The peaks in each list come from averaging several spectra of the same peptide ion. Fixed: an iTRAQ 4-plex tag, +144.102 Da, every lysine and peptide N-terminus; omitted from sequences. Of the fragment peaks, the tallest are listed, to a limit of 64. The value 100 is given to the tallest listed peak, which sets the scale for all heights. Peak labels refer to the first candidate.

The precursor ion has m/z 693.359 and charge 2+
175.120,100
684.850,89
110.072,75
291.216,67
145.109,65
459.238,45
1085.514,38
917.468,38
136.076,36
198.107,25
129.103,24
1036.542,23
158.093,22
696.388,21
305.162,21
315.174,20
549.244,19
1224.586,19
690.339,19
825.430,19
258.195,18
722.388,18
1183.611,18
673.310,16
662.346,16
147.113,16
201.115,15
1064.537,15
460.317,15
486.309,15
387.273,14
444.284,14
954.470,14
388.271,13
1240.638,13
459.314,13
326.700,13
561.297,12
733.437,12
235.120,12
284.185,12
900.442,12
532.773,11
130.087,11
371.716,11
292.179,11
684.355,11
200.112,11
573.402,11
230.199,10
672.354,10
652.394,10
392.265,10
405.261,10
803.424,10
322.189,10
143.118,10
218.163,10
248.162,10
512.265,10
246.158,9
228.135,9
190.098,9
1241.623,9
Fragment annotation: 175.120 [y1 +R]; 322.189 [y2 +F]; 696.388 [y5 +LNF]; 825.430 [y6 +E]; 954.470 [y7 +E]; 1085.514 [y8 +M]; 561.297 [b3 +RME]; 690.339 [b4 +E]; 803.424 [b5 +L]; 917.468 [b6 +N]; 459.238 [b6++]; 1064.537 [b7 +F]; 532.773 [b7++]; 158.093 [y1-NH3]; 305.162 [y2-NH3]; 673.310 [b4-NH3]; 900.442 [b6-NH3]; 662.346 [a4]; 1036.542 [a7]; 684.355 [parent-H2O++]; 684.850 [parent-NH3++]; 145.109 [whole tag]
Best candidate: RMEELNFFR
Certainty: near certain
Competing matches: -
Molecular formula: C59[13C]3H96N17[15N]O16S | Monoisotopic mass: 1384.7043 Da | Bond coverage: 8 of 8 | Residues the ladder does not order: none

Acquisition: The sample was obtained from Plasmodium falciparum. Spectra were acquired by HCD fragmentation.